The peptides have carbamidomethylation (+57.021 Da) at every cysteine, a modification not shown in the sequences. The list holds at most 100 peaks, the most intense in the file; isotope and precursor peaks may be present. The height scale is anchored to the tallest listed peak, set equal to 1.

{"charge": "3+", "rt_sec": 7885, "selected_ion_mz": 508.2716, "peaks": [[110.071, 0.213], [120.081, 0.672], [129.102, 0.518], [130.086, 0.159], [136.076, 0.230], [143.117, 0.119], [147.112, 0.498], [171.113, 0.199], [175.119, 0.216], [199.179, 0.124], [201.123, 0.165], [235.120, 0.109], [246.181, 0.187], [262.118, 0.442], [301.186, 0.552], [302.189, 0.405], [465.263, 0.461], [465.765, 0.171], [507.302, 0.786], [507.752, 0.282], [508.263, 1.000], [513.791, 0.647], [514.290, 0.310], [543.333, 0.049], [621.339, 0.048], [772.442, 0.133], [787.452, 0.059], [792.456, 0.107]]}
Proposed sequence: [-17.0265]-QAVTNPHNTLFAVK
Certainty: 90%
Elemental formula: C69H107N19O20
Explained intensity: 52%
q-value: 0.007
Source protein: Chaperone protein DnaK (dnaK, Q88DU2)
Measured neutral mass: 1521.793 Da
Ion assignments: 110.07 Imm-H, 120.08 Imm-F, 129.10 y1-18, 130.09 y1-17, 143.12 internal AV-28, 147.11 y1, 171.11 internal AV, 201.12 internal VT, 235.12 internal PH, 246.18 y2, 465.26 y8^2, 465.77 y8^2 iso1, 513.79 y9^2, 514.29 y9^2 iso1, 621.34 y11^2, 792.46 y7

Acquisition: Organism of origin: Pseudomonas putida KT2440. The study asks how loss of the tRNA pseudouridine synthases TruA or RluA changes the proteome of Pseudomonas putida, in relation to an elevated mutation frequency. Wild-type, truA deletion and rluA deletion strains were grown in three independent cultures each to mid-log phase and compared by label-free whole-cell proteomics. Proteolytic enzyme: trypsin. Measurements were performed with LTQ Orbitrap XL as the instrument.